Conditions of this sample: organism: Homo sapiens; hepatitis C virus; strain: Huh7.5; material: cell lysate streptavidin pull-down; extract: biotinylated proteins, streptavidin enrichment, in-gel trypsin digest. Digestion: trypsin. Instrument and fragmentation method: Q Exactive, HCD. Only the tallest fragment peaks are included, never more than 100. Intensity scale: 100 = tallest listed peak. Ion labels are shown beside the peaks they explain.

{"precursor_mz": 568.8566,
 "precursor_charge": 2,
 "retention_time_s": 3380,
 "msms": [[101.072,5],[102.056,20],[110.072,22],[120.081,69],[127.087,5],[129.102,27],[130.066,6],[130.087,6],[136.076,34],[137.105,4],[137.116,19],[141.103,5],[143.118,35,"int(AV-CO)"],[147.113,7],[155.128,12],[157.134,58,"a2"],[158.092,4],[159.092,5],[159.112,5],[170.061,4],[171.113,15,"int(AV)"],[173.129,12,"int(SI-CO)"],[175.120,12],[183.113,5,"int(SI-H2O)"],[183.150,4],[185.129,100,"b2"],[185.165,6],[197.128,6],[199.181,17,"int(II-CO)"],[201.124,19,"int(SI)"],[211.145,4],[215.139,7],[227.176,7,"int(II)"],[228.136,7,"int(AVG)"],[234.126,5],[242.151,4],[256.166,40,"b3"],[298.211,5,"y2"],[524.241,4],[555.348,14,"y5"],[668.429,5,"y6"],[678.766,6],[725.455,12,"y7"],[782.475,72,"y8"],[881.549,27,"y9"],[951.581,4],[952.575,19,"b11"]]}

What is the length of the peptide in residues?
Residues: 12.

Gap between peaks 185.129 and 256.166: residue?
With a residue mass of 71.037, alanine (A) matches the gap of 71.037.

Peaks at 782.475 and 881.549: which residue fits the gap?
The residue matching the gap of 99.074 is valine (V), residue mass 99.068.

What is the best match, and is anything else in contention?
1) ALAVGGLGSIIR[+10.0083] (secure)

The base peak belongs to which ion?
m/z 185.129 represents b2, namely the first 2 residues (AL), charge 1+.

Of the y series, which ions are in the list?
y2, y5, y6, y7, y8 and y9.

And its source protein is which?
Actin-related protein 2/3 complex subunit 5-like protein (ARPC5L, Q9BPX5, Homo sapiens), residues 134 to 145.

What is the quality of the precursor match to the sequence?
From the calculated m/z, 568.8549, an error of +3.0 ppm follows.